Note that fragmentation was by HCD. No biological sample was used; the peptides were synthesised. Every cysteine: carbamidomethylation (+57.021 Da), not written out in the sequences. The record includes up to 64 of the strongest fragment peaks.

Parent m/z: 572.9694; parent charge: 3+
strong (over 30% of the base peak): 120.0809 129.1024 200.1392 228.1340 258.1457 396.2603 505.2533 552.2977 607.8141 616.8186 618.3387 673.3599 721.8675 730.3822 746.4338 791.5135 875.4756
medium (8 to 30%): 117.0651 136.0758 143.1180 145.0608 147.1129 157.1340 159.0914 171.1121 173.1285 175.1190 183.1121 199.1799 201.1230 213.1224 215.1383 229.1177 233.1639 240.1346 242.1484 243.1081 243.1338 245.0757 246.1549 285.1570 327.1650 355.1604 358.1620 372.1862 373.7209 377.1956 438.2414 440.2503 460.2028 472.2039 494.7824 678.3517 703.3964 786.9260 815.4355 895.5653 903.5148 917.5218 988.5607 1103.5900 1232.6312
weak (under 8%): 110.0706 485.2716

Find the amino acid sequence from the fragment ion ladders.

Neutral mass 1715.886 Da (precursor m/z 572.9694, 3+).

y ladder as read from the C-terminus, with water plus a proton (19.018) as the base:
y1 175.1190: +156.1012 = R
y2 246.1549: +71.0359 = A
y3 377.1956: +131.0407 = M
y4 505.2533: +128.0577 = Q
y5 618.3387: +113.0854 = L/I
y6 746.4338: +128.0951 = K
y7 875.4756: +129.0418 = E
y8 988.5607: +113.0851 = L/I
y9 1103.5900: +115.0293 = D
y10 1232.6312: +129.0412 = E
Spacing between the final y ion and MH+: 484.26 = a gap of unknown composition

The b-ion series, read from the N-terminus, with a start of 1.007 (one proton):
b2 145.0608: +144.0535 = possibly G + S (order not shown)
b3 258.1457: +113.0849 = L/I
b4 372.1862: +114.0405 = N
b5 485.2716: +113.0854 = L/I

Putting the steps together: <144.0535>LNLEDLEKLQMAR. This is not a full sequence. L is written for L/I.

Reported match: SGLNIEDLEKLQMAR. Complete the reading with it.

The gap of 144.0535 is SG, calculated 144.053.
The peptide's calculated mass is 1715.888 Da.

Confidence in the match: 99%
Annotation:
175.1190: y1
246.1549: y2
377.1956: y3
505.2533: y4
618.3387: y5
746.4338: y6
373.7209: y6²⁺
875.4756: y7
438.2414: y7²⁺
988.5607: y8
494.7824: y8²⁺
1103.5900: y9
552.2977: y9²⁺
1232.6312: y10
616.8186: y10²⁺
673.3599: y11²⁺
730.3822: y12²⁺
786.9260: y13²⁺
815.4355: y14²⁺
145.0608: b2
258.1457: b3
372.1862: b4
485.2716: b5
607.8141: y10-H2O²⁺
721.8675: y12-NH3²⁺
240.1346: b3-H2O
355.1604: b4-NH3
117.0651: a2
143.1180: internal GL-CO
171.1121: internal GL
200.1392: internal LN-CO
201.1230: internal DL-CO
215.1383: internal IE-CO
228.1340: internal LN
229.1177: internal DL
242.1484: internal LQ
243.1338: internal IE
245.0757: internal ED
285.1570: internal GLN
358.1620: internal IED
472.2039: internal NIED